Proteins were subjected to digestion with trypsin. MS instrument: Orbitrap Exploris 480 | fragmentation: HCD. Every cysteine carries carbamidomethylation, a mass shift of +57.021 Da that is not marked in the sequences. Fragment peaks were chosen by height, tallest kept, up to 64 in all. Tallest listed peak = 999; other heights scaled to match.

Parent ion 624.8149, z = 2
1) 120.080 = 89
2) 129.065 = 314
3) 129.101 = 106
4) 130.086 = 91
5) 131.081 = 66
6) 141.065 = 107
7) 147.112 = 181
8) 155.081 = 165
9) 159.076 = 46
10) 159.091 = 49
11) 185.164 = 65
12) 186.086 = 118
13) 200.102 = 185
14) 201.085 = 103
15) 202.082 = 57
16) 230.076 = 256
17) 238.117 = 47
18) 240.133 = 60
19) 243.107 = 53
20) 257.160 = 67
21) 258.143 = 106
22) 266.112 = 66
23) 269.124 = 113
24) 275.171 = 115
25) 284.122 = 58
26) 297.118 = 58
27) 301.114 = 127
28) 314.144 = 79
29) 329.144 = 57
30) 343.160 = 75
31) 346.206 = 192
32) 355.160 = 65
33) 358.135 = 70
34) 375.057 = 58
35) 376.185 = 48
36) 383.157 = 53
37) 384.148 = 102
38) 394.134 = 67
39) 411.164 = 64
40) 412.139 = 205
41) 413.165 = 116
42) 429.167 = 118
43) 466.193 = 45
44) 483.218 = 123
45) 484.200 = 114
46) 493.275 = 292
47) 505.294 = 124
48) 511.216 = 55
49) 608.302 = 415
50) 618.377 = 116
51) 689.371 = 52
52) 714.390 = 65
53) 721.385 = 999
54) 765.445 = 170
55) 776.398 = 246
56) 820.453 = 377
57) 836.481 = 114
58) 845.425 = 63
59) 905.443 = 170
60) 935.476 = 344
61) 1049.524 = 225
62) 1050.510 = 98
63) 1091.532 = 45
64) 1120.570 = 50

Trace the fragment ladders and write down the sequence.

Precursor m/z 624.8149 at 2+ works out to 1247.615 Da neutral mass.

y series, reading in from the C-terminus, initial value water plus a proton (19.018):
y1 147.112: +128.094 = K
y2 275.171: +128.059 = Q
y3 346.206: +71.035 = A
y4 493.275: +147.069 = F
y5 608.302: +115.027 = D
y6 721.385: +113.083 = L/I
y7 820.453: +99.068 = V
y8 935.476: +115.023 = D
y9 1049.524: +114.048 = N
Final y -> MH+: 199.10 = a gap that could be A + Q

b ions, from the N-terminus, starting at a proton (1.007):
b(n) 129.065: +128.058 = a gap that could be Q, or A + G
b(n) 200.102: +71.037 = A
b(n) 314.144: +114.042 = N
b(n) 429.167: +115.023 = D

So far the sequence reads {128.058}ANDVLDFAQK, with masses in place of the unread parts. Any L could be I.

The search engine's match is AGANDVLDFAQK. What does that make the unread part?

AG accounts for the 128.058 gap (calc. 128.059).
Peptide mass: 1247.615 Da (calculated).

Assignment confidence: near certain, 99%
Ions assigned:
721.385 y6+
608.302 y5+
820.453 y7+
935.476 y8+
129.065 b2+
493.275 y4+
230.076 int. ND
1049.524 y9+
346.206 y3+
200.102 b3+
147.112 y1+
301.114 int. AND
429.167 b5+
186.086 int. AN
275.171 y2+
258.143 y2-NH3+
129.101 y1-H2O+
130.086 y1-NH3+
120.080 immonium F
314.144 b4+
358.135 int. GAND
257.160 y2-H2O+
411.164 b5-H2O+
297.118 b4-NH3+
329.144 int. NDV
202.082 int. ND-CO
511.216 b6-NH3+
243.107 int. GAN
376.185 int. LDF